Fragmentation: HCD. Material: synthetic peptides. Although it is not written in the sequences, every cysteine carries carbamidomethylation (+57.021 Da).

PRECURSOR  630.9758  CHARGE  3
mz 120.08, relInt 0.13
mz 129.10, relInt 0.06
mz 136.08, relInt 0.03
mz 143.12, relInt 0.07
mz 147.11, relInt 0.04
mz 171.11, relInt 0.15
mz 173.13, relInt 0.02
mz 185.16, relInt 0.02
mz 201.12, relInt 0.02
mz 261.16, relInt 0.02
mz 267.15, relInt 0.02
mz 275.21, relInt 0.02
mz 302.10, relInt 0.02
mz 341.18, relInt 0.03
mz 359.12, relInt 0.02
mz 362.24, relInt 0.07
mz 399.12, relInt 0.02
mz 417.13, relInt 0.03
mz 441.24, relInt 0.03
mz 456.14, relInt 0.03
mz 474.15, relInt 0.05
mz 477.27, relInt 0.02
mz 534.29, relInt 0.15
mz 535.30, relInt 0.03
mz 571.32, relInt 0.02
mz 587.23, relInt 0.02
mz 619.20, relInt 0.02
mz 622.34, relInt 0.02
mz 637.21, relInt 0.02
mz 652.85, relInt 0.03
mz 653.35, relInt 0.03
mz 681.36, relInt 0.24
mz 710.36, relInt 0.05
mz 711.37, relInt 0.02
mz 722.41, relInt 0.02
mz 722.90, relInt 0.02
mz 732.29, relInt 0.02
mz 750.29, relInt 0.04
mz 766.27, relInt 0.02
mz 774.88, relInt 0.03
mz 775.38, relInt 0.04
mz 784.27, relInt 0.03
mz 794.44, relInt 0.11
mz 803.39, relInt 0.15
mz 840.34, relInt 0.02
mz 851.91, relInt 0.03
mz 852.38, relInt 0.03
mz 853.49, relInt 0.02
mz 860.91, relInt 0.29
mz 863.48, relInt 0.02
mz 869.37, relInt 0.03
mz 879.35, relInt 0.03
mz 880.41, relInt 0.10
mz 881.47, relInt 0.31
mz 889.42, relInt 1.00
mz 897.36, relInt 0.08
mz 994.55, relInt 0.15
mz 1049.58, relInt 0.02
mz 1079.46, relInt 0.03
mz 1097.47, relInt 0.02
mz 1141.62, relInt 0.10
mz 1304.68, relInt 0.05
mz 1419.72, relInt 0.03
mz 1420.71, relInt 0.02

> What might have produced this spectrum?
IGDGEDYFLSLFGDSKK (prob. 99%)

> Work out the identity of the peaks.
y(1): 147.11
y(2): 275.21
y(3): 362.24
y(4): 477.27
y(5): 534.29
y(6): 681.36
y(6)(2+): 341.18
y(7): 794.44
y(8): 881.47
y(8)(2+): 441.24
y(9): 994.55
y(10): 1141.62
y(11): 1304.68
y(11)(2+): 652.85
y(12): 1419.72
y(12)(2+): 710.36
y(13)(2+): 774.88
y(14)(2+): 803.39
y(15)(2+): 860.91
y(16)(2+): 889.42
b(2): 171.11
b(6): 587.23
b(7): 750.29
b(8): 897.36
b(10): 1097.47
y(1)-H2O: 129.10
y(15)-H2O(2+): 851.91
y(16)-H2O(2+): 880.41
b(7)-H2O: 732.29
b(8)-H2O: 879.35
b(10)-H2O: 1079.46
a(2): 143.12
a(8): 869.37
int. LS-CO: 173.13
int. LS: 201.12
int. FL: 261.16
int. DGE: 302.10
int. GDGE: 359.12
int. DGED: 417.13
immonium F: 120.08
immonium Y: 136.08
y(11)(2+) iso1: 653.35
y(13)(2+) iso1: 775.38

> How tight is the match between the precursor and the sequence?
The mass error is +0.5 ppm, as the calculated m/z is 630.9755.